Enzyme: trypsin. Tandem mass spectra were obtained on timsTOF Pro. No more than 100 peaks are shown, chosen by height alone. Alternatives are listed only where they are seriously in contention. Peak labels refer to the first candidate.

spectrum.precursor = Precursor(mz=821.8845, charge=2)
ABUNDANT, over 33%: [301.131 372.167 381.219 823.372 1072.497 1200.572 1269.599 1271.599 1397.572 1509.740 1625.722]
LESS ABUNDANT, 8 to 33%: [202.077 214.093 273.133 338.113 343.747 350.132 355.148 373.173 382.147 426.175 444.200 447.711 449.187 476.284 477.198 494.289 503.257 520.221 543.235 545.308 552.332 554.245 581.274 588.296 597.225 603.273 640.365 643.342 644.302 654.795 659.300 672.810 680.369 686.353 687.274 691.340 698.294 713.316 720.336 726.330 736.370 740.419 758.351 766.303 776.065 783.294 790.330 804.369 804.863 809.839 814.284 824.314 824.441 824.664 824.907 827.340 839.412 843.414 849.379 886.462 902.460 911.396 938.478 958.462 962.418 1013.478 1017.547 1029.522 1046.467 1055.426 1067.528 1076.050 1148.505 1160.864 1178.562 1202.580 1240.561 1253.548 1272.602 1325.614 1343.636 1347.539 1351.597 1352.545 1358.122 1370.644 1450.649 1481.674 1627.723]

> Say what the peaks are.
273.13 a_2, 301.13 b_2, 355.15 b_3-NH3, 372.17 b_3, 373.17 b_3 isotope, 381.22 y_3, 426.18 b_4-NH3, 476.28 y_4-H2O, 494.29 y_4, 554.25 b_5-NH3, 680.37 y_6, 720.34 y_13-NH3++, 783.29 b_7-NH3, 843.41 y_7, 958.46 y_8, 1072.50 y_9, 1200.57 y_10, 1271.60 y_11, 1272.60 y_11 isotope, 1325.61 y_12-NH3

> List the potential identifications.
WNAAQNDYEGLFSK
Reliability: 0.99
Next best: none

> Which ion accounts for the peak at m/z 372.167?
m/z: 372.167 | Ion: b_3 | Description: the first 3 residues (WNA), charge 1+

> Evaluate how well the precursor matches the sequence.
Against the calculated m/z of 821.8784, the error is +7.4 ppm.

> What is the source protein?
Alpha-amlyase (BKM63_07965, A0A1J7CMI1), residues 353 to 366 (other genes whose proteins hold it: 1).